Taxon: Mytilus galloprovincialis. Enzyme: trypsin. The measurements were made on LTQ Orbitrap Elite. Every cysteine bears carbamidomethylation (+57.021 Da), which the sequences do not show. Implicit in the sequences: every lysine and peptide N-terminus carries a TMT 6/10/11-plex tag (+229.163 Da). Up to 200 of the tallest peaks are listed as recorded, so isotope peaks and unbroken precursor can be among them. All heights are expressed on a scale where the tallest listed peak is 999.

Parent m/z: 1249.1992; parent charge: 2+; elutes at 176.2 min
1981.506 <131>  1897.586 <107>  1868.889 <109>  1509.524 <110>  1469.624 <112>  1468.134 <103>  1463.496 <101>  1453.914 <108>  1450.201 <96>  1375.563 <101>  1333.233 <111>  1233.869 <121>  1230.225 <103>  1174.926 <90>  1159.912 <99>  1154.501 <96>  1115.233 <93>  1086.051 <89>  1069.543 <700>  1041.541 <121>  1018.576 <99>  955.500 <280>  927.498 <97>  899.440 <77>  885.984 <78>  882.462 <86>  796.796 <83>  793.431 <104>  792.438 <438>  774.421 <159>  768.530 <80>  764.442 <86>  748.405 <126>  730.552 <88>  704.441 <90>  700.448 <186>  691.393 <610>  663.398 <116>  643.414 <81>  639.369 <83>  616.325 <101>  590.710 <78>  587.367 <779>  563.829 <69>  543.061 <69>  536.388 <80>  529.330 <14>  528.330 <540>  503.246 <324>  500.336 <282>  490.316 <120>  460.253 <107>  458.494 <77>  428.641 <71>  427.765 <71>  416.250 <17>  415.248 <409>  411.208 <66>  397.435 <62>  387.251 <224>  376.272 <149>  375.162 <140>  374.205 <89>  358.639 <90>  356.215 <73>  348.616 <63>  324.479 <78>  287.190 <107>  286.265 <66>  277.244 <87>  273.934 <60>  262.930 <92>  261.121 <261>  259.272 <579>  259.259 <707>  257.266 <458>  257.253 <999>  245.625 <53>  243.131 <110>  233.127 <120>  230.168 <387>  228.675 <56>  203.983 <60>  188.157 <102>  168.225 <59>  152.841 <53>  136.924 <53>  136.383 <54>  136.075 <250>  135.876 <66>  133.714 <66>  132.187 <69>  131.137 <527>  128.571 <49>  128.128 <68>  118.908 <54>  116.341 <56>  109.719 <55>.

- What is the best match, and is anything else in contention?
  GQLYTYNPYIEIIIPNK [almost certain]

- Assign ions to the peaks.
  376.272 is y1, 490.316 is y2, 587.367 is y3, 700.448 is y4, 287.190 is b1, 415.248 is b2, 528.330 is b3, 691.393 is b4, 792.438 is b5, 955.500 is b6, 1069.543 is b7, 774.421 is b5-H2O, 387.251 is a2, 500.336 is a3, 663.398 is a4, 764.442 is a5, 356.215 is int. IEI, 374.205 is int. PYI, 375.162 is int. YNP, 503.246 is int. PYIE, 616.325 is int. PYIEI, 136.075 is imm(Y), 230.168 is cleaved tag, 128.128 is reporter, 131.137 is reporter, 416.250 is b2 isotope, 529.330 is b3 isotope

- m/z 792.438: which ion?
  You are looking at b5 at m/z 792.438, which corresponds to the first 5 residues (GQLYT), charge 1+.

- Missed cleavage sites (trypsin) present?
  Missed cleavages: none.

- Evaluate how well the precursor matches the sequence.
  A theoretical m/z of 1249.2090 puts the error at -7.8 ppm.

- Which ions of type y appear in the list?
  y1, y2, y3 and y4.